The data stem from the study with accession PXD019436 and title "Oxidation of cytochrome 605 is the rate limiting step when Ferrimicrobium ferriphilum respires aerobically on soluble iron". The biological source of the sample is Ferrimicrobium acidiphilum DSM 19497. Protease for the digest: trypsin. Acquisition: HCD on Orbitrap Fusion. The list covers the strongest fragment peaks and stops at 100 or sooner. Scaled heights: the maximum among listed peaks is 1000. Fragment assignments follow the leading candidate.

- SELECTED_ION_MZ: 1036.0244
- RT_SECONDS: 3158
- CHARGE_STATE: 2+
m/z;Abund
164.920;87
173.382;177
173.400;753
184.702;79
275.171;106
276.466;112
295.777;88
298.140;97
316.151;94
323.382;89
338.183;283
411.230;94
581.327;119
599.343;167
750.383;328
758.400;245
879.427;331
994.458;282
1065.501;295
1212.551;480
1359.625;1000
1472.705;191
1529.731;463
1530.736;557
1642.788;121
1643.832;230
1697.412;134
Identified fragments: 338.183 y2 +YR, 750.383 y6, 879.427 y7 +E, 994.458 y8 +D, 1065.501 y9 +A, 1212.551 y10 +F, 1359.625 y11 +F, 1472.705 y12 +I, 1529.731 y13 +G, 1642.788 y14 +L, 316.151 b3 +VES, 599.343 b6 +LLG, 298.140 b3-H2O, 411.230 b4-H2O, 581.327 b6-H2O, 1530.736 y13 13C
Possible identities:
1. VESLLGIFFADEPVTN[+0.9840]YR (confidence 95%)
PTMs: deamidation on N16
Monoisotopic mass: 2070.0310 Da
Error: +1.6 ppm
Intensity explained: 70%
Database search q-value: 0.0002
Precursor neutral mass: 2070.034 Da